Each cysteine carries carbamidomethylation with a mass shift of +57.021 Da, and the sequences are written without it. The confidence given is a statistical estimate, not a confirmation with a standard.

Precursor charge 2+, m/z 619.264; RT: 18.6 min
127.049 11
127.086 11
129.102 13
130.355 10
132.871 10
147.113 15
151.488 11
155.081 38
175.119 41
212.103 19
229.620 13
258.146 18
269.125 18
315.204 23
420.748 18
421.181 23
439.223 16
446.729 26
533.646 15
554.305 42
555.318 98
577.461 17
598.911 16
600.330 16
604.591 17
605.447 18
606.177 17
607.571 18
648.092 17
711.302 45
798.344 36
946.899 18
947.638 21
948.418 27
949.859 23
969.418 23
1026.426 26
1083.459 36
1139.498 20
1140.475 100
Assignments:
  175.119 y1+
  711.302 y7+
  798.344 y8+
  969.418 y11+
  1026.426 y12+
  1083.459 y13+
  1140.475 y14+
  155.081 b2+
  212.103 b3+
  269.125 b4+
  127.086 a2+
Best hit: PGGGGGGSGSSSMSR
ID confidence: near certain
PTMs: none
Formula: C45H76N18O21S
Protein match: Inositol 1,4,5-trisphosphate-gated calcium channel ITPR1 (ITPR1, Q14643)
Protein positions: 1781-1795
Species: Homo sapiens
Order not fixed by the main ion series: G9-S14

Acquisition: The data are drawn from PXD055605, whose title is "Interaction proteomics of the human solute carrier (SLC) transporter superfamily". The biological material was derived from Homo sapiens. Proteolytic enzyme: trypsin. Acquisition details: instrument Q Exactive, fragmentation HCD.